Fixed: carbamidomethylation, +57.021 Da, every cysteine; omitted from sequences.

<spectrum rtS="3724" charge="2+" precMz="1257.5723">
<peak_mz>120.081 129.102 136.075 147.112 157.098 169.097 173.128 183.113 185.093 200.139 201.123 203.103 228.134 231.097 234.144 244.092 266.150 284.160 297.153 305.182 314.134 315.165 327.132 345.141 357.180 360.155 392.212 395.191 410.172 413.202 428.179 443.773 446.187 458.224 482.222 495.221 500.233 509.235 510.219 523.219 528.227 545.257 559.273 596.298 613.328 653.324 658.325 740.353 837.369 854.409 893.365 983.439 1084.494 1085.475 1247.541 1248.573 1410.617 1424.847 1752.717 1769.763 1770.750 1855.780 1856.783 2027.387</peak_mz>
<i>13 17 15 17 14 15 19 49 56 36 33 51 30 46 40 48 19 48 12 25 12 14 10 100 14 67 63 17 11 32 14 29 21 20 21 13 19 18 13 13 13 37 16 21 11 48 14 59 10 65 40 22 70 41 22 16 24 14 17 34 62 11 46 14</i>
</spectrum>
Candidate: VTTENISPFDYYTENSGGFSASK
Probability: 99%
Other contenders: none found
Modified residues: none | Precursor mass error: +2.6 ppm | Intensity explained: 78% | Bond coverage: 16 of 22 | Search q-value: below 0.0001 | Observed mass: 2513.130 Da | Order not shown by the fragments: V1-T2, T3-N5, P8-D10, G18-F19
Annotation:
Imm-F	120.081
y1-H2O	129.102
Imm-Y	136.075
y1	147.112
int SP-CO	157.098
a2	173.128
b2-H2O	183.113
int SP	185.093
int NI-CO	200.139
b2	201.123
int TT	203.103
int NI	228.134
int TE	231.097
y2	234.144
int EN	244.092
b3-H2O	284.160
int NIS-H2O	297.153
y3	305.182
int NIS	315.165
int YY	327.132
int TEN	345.141
int PFD	360.155
y4	392.212
int YYT-H2O	410.172
b4-H2O	413.202
int YYT	428.179
int TTEN	446.187
int TENI	458.224
int PFDY	523.219
b5-NH3	528.227
b5	545.257
y6	596.298
y7	653.324
y8	740.353
y9-NH3	837.369
y9	854.409
y10	983.439
y11	1084.494
y12	1247.541
precursor-H2O^2	1248.573
y13	1410.617
y16-NH3	1752.717
y16	1769.763
y17	1856.783

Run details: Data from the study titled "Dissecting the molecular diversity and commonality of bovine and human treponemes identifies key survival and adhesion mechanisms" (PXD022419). The sample: material: cell pellet. Proteins were proteolysed with trypsin. Recorded on Q Exactive.